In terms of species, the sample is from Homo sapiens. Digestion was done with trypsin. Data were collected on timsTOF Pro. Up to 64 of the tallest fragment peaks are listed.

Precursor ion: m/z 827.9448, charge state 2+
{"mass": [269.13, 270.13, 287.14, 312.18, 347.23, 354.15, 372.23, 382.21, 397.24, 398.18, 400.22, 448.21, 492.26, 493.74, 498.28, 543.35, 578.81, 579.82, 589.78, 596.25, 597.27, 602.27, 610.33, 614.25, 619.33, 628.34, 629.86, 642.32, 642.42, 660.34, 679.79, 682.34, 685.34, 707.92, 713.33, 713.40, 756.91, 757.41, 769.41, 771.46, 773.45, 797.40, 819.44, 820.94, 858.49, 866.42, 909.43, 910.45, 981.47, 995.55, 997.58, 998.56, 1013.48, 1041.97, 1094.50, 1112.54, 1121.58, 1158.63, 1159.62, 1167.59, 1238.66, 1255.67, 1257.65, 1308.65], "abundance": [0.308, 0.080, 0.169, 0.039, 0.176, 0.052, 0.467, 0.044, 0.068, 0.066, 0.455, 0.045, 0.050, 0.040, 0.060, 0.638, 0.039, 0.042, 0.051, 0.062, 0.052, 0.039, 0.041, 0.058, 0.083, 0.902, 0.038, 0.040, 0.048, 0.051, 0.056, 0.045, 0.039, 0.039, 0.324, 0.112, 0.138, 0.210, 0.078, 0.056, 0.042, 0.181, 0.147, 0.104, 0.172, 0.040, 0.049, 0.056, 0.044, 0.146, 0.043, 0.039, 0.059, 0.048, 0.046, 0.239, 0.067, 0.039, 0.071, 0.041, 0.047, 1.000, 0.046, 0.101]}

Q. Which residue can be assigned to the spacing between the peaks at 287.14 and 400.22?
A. The separation is 113.08, consistent with leucine or isoleucine (L/I) at residue mass 113.08.

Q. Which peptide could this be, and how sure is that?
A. AASGIPYHSEVPVSLK (confidence 99%)

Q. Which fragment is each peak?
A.
mz,ion
347.23,y3
543.35,y5
642.42,y6
771.46,y7
858.49,y8
995.55,y9
498.28,y9++
1158.63,y10
579.82,y10++
1255.67,y11
628.34,y11++
713.40,y13++
756.91,y14++
287.14,b4
400.22,b5
660.34,b7
797.40,b8
1013.48,b10
1112.54,b11
1308.65,b13
1238.66,y11-NH3
619.33,y11-H2O++
269.13,b4-H2O
382.21,b5-H2O
642.32,b7-H2O
866.42,b9-H2O
372.23,a5
819.44,precursor-NH3++
397.24,int. PVSL
398.18,int. PYH
713.33,int. PYHSEV
757.41,y14++ isotope